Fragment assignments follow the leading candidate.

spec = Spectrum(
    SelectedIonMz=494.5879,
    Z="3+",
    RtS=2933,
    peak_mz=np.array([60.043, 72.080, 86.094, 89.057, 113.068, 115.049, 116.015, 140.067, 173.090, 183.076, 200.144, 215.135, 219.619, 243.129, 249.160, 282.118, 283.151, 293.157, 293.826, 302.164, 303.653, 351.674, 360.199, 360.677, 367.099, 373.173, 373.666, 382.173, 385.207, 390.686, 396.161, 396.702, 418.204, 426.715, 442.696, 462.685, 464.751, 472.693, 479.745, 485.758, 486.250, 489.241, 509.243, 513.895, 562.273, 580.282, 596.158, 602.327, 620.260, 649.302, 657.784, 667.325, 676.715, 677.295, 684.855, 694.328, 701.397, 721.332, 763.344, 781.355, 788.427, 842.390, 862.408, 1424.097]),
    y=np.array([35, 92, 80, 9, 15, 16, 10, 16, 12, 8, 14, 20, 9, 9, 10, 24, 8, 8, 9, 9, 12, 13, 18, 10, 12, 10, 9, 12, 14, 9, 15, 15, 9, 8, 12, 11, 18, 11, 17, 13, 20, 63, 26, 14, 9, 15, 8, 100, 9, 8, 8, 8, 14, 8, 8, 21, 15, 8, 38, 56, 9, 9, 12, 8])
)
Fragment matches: y3 +ANR at 360.199, y4 +E at 489.241, y5 +L at 602.327, y6 +V at 701.397, y7 +S at 788.427, b1 +[Carbamyl]-A at 115.049, b4 +SGH at 396.161, b5 +L at 509.243, b6 +A at 580.282, b7 +N at 694.328, b8 +S at 781.355, y5-NH3²⁺ at 293.157, b6-H2O at 562.273, b7-NH3 at 677.295, b8-H2O at 763.344, b8-H2O²⁺ at 382.173, b9-H2O at 862.408, internal SGH at 282.118, Imm-S at 60.043, Imm-V at 72.080, Imm-L/I at 86.094
Possible sequences:
* [Carbamyl]-ASGHLANSVLEANR	fair

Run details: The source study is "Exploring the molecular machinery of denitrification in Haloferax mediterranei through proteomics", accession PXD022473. The sample under study is from Haloferax mediterranei ATCC 33500. Conditions of this sample: strain: R-4 (ATCC 33500); material: membrane fraction (detergent micelles); genotype: wild type; treatment: anaerobic with 50 mM nitrate (denitrifying); time: 6 days anaerobic incubation; medium: 20% salt water with 0.5% yeast extract; extract: Triton X-100 solubilised membrane proteins; method: reversed-phase peptide LC, positive ESI QTOF, Auto MS/MS. For digestion, trypsin was used. The experiment used CID for fragmentation.